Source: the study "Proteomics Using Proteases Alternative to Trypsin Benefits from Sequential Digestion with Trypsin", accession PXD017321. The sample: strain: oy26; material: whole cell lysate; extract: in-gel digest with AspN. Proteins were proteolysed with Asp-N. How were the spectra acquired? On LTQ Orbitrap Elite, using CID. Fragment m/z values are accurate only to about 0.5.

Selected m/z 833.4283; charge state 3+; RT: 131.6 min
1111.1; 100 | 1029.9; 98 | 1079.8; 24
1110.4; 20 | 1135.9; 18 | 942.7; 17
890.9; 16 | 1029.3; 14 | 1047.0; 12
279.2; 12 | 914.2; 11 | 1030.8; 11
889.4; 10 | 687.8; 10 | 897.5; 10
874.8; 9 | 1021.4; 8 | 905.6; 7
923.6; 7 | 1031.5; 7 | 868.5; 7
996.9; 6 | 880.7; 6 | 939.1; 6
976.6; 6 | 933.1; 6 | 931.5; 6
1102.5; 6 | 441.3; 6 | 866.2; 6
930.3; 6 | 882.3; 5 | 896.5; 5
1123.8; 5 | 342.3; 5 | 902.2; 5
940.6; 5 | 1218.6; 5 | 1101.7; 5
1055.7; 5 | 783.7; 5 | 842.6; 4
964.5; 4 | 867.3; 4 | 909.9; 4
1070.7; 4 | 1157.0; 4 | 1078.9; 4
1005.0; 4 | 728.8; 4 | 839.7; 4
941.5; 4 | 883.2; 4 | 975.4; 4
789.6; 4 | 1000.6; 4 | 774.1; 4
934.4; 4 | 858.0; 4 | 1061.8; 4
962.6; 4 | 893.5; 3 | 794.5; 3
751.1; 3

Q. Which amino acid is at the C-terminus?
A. Tyrosine, symbol Y.

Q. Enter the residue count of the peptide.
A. Length: 21 residues.

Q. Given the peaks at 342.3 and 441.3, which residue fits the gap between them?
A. Observed difference: 99.0. Matching residue: valine (V). Residue mass: 99.1.

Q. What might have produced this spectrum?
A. DIIVPNVYRPLPDWLGNEQPY (0.99)

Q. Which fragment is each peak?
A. y2 = 279.2, b3 = 342.3, b4 = 441.3, y14^2 = 874.8, b8-NH3 = 897.5, y17^2 = 1029.9, b18^2 = 1047.0, b9 = 1070.7, b19^2 = 1110.4, y19^2 = 1135.9, y10 = 1218.6